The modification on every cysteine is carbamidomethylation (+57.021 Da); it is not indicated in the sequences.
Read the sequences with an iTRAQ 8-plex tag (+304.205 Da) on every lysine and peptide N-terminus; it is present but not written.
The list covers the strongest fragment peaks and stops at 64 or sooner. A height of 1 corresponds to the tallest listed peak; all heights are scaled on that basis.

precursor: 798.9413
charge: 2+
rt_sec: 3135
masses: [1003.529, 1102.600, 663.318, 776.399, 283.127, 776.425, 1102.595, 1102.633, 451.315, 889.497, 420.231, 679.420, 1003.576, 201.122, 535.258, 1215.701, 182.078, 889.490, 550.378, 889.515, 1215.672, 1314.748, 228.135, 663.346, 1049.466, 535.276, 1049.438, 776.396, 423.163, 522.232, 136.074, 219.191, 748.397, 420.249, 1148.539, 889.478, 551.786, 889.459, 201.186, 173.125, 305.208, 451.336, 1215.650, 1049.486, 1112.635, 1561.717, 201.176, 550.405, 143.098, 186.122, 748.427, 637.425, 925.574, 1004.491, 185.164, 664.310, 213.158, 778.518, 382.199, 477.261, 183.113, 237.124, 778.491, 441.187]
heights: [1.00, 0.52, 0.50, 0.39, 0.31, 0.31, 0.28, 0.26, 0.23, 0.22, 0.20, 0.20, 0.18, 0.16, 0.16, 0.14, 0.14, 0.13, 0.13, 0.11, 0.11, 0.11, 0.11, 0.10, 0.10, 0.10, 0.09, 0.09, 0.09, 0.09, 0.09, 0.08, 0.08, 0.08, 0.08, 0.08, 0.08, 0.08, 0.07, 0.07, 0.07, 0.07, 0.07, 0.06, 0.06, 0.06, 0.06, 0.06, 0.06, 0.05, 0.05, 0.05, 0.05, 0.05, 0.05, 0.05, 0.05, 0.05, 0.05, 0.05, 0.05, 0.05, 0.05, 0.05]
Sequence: DDQILNVLVTY
Conf.: 0.99
Runners-up: none in contention
Molecular formula: C65[13C]7H117N16[15N]O23; Calculated monoisotopic mass: 1595.8713 Da; Cleavages seen: 10 of 10; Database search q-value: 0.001; Observed mass: 1595.868 Da
Fragment ions: b6 1003.529, b7 1102.600, b3 663.318, b4 776.399, y2 283.127, b1 420.231, int VT 201.122, b2 535.258, b8 1215.701, y1 182.078, b5 889.490, b9 1314.748, int LN 228.135, imm(Y) 136.074, whole tag 305.208, int VL-CO 185.164, int VL 213.158, y3 382.199, y4-H2O 477.261, int VT-H2O 183.113

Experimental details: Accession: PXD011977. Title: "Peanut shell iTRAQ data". The material is from Arachis hypogaea. Experimental condition: run type: fraction series; material: shell; extract: high-pH reversed-phase peptide fraction; itraq channels: mixed treatment conditions. The peptides result from digestion with trypsin. MS instrument: TripleTOF 5600.